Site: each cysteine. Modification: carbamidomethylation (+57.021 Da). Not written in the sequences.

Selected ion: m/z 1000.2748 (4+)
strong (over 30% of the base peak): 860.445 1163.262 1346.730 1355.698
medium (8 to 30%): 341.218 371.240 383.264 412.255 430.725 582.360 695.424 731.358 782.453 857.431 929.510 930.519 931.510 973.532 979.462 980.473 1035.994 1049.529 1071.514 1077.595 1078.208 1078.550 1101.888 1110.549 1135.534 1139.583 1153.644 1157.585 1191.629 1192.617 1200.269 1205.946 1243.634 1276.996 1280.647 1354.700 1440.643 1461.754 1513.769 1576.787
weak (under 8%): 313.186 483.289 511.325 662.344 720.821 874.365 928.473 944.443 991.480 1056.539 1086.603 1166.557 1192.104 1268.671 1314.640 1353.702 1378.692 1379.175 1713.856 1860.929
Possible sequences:
#1 VAVLQALASTVNRDPTAAPYVFHDDPYLIPTSALESR (probable)
Mods: none
Chemical formula: C180H281N47O56
Share of listed intensity explained: 57%
Cleavages seen: 17 of 36
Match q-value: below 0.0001
Order not fixed by the main ion series: V1-V3, S9-D14, P15-A18, P19-V21, P26-Y27, P30-T31, S32-R37
Peak annotations:
  662.344 y6
  860.445 y8
  430.725 y8++
  973.532 y9
  1086.603 y10
  1346.730 y12
  1461.754 y13
  1576.787 y14
  1713.856 y15
  857.431 y15++
  1860.929 y16
  1110.549 y19++
  1280.647 y23++
  1078.208 y29+++
  1101.888 y30+++
  1139.583 y31+++
  1163.262 y32+++
  1205.946 y33+++
  1243.634 y34+++
  383.264 b4
  511.325 b5
  582.360 b6
  1513.769 y27-H2O++
  929.510 b19-H2O++
  313.186 LQA internal
  341.218 VLQ internal
  412.255 AVLQ internal
  1078.550 y29+++ isotope
Looks chimeric with: ATENDIYNFFSPLNPVR (2+), giving y3 371.240, y6 695.424, y7 782.453, y11 1353.702

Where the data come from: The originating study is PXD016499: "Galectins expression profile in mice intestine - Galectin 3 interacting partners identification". The sample originates from Mus musculus. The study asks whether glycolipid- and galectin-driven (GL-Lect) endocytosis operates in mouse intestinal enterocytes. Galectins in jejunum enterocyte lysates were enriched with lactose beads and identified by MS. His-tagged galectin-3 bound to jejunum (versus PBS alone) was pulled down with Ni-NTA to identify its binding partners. The sample: strain: C57BL/6; material: jejunum enterocytes. The peptides result from digestion with trypsin. Ions fragmented via HCD.